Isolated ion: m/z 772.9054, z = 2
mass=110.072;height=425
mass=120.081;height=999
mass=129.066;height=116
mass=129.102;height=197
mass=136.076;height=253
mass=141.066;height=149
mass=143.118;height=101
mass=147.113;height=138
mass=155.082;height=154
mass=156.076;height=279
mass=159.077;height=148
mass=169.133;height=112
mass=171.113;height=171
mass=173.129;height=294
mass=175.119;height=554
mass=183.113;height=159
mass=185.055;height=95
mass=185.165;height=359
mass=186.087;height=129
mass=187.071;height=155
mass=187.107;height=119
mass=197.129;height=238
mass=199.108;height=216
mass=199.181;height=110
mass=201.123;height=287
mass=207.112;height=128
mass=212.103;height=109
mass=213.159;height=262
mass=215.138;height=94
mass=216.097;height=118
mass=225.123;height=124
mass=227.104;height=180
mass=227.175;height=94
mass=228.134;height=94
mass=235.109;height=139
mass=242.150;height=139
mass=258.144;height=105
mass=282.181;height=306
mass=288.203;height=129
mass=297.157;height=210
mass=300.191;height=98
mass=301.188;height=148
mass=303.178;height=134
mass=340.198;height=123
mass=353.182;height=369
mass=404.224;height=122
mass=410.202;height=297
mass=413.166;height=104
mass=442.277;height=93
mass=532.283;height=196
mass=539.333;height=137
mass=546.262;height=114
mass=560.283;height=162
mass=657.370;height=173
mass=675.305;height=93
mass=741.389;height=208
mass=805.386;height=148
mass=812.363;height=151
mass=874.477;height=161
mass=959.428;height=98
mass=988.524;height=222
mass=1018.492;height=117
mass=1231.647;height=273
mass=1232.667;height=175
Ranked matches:
- [-17.0265]-QLQGFNTQLQQTR (high, 99%)
Monoisotopic mass: 1543.7743 Da; Explained intensity: 28%; Cleavages seen: 8 of 12; Source protein: Laminin subunit beta 3 (LAMB3, A0ABI7W7U6); Species: Felis catus; Precursor neutral mass: 1543.796 Da; Stretches of unproven order: Q1-L2, T7-L9, Q11-T12
Assigned peaks: 175.119 y(1) +R; 404.224 y(3) +QT; 532.283 y(4) +Q; 874.477 y(7) +TQL; 988.524 y(8) +N; 225.123 b(2) +[-17.0265]-QL; 353.182 b(3) +Q; 410.202 b(4) +G; 207.112 b(2)-H2O; 197.129 a(2); 120.081 imm. F

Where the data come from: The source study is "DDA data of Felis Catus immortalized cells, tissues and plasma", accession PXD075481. Derived from Felis catus. Digestion protease: trypsin. Acquired on Q Exactive HF with HCD.